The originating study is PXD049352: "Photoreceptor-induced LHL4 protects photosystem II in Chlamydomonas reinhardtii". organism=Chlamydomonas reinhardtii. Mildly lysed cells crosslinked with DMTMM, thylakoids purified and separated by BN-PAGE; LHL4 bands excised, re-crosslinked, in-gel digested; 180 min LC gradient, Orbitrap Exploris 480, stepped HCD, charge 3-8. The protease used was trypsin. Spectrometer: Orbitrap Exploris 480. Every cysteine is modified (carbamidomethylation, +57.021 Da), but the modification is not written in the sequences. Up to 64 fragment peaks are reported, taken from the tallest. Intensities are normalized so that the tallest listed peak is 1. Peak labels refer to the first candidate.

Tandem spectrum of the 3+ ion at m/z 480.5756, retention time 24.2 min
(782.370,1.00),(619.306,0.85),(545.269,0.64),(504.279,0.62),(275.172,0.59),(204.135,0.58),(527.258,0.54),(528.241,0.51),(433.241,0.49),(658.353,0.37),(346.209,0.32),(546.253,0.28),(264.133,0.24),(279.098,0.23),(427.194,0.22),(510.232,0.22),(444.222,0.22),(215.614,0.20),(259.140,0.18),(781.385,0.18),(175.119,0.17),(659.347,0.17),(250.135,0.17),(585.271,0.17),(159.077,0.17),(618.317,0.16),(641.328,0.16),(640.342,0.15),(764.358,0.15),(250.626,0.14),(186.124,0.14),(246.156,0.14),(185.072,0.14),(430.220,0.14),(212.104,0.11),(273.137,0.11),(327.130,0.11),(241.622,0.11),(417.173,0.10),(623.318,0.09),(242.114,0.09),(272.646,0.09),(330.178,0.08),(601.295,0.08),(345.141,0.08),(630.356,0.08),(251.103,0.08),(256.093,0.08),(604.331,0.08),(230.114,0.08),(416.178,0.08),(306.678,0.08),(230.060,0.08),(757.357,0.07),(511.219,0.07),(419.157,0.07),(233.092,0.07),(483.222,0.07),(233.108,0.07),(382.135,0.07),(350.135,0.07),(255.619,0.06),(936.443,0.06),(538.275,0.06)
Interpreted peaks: 204.135 y2 +GK, 275.172 y3 +A, 346.209 y4 +A, 433.241 y5 +S, 504.279 y6 +A, 619.306 y7 +N[Deamidated], 782.370 y8 +Y, 330.178 b3 +KSN, 444.222 b4 +N, 545.269 b5 +T, 273.137 b5(2+), 658.353 b6 +I, 936.443 b8 +YN[Deamidated], 186.124 y2-18, 601.295 y7-18, 764.358 y8-18, 427.194 b4-17, 527.258 b5-18, 528.241 b5-17, 264.133 b5-18(2+), 640.342 b6-18, 641.328 b6-17, 630.356 a6, 159.077 int. AS, 212.104 int. ASA-18, 230.114 int. ASA, 251.103 int. YN[Deamidated]-28, 279.098 int. YN[Deamidated], 345.141 int. N[Deamidated]ASA, 350.135 int. YN[Deamidated]A, 417.173 int. SNNT
Proposed sequence: KSNNTIYN[Deamidated]ASAAGK
Confidence: 0.99
Other possibilities: none
Elemental formula: C60H98N18O23; Precursor mass error: -0.2 ppm; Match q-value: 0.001; Protein's organism: Chlamydomonas reinhardtii; Stretches of unproven order: K1-N3, G13-K14